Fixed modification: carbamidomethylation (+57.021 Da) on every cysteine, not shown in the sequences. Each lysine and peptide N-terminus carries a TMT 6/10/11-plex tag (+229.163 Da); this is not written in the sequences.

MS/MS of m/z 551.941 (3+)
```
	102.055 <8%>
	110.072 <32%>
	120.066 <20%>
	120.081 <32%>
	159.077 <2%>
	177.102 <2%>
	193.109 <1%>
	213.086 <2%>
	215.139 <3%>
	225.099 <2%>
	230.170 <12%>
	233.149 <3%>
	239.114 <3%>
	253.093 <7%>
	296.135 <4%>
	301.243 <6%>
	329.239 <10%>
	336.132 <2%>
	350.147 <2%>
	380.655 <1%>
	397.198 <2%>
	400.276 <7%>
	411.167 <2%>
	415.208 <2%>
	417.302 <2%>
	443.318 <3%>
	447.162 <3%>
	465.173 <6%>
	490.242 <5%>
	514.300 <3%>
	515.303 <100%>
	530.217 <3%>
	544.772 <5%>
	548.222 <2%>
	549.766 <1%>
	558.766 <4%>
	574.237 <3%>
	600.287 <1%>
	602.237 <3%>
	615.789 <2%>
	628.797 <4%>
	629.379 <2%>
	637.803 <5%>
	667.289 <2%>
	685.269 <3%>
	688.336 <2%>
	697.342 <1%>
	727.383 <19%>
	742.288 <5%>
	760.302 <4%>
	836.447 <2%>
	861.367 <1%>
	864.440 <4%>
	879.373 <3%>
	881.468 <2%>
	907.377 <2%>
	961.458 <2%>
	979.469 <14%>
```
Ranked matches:
  VADPDHDHTGFLT (prob. 99%)
Calculated monoisotopic mass: 1652.7997 Da; Bond coverage: 10 of 12; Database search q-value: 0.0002; Source protein: Mitogen-activated protein kinase 1 (MAPK1, P28482); Residues: 173-185; Taxon: Homo sapiens; Peptide ends: one end was not made by the enzyme; Order taken from the database: P4-D5, T9-G10
Fragment ions:
515.30 b3
110.07 imm(H)
120.08 imm(F)
120.07 y1
727.38 b5
979.47 b7
230.17 whole tag
329.24 b1
102.06 y1-H2O
400.28 b2
253.09 int(DH)
465.17 int(DPDH)
301.24 a1
637.80 b10²⁺
490.24 b7²⁺
628.80 b10-H2O²⁺
296.14 int(HTG)
558.77 b8²⁺
864.44 b6
239.11 int(HT)
215.14 y2-H2O
233.15 y2
836.45 a6
350.15 int(PDH)
225.10 int(DH-CO)
159.08 int(TG)
961.46 b7-H2O
213.09 int(DP)
600.29 b9-H2O²⁺
549.77 b8-H2O²⁺

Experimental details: The biological source of the sample is Homo sapiens. Sample conditions: material: lysate mix of HEK293, K-562, HepG2 cells and placenta; method: kinobeads pull-down, TMT labelled. Cleavage enzyme: trypsin.